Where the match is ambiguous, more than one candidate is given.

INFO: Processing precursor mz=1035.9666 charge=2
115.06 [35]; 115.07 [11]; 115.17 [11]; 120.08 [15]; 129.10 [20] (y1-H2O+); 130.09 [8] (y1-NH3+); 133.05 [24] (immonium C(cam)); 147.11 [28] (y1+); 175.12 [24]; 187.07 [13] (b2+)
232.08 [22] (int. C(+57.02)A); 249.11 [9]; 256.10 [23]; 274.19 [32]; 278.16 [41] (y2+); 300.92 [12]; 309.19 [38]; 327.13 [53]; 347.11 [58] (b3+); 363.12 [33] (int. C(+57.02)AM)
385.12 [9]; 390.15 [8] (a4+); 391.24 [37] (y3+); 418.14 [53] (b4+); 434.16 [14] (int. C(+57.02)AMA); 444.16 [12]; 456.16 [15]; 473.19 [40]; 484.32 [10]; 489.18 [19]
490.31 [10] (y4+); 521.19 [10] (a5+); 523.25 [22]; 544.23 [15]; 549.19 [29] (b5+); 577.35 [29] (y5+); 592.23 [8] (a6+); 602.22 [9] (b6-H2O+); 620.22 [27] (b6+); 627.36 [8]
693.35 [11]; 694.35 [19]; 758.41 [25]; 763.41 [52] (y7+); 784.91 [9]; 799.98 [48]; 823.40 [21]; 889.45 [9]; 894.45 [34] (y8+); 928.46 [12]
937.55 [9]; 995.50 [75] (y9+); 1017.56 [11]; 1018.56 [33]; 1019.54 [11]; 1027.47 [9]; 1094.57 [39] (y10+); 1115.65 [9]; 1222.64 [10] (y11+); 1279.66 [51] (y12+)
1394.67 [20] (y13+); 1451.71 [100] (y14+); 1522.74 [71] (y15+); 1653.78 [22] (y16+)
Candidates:
1. GEC(+57.02)AMAGDGQVTMGESVIMK	secure, 99%
Error: +14.3 ppm | Backbone bonds with an ion: 17 of 19 | Source protein: ATP-dependent protease subunit HslV (hslV, A0A2R8A0D2) | Residues: 17-36

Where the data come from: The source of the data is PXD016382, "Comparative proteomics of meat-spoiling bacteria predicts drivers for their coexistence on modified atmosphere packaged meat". Sample details: material: bacterial cells; medium: meat simulation medium; time: exponential growth phase. Protease: trypsin. Tandem mass spectra were obtained on Q Exactive HF-X by means of HCD fragmentation.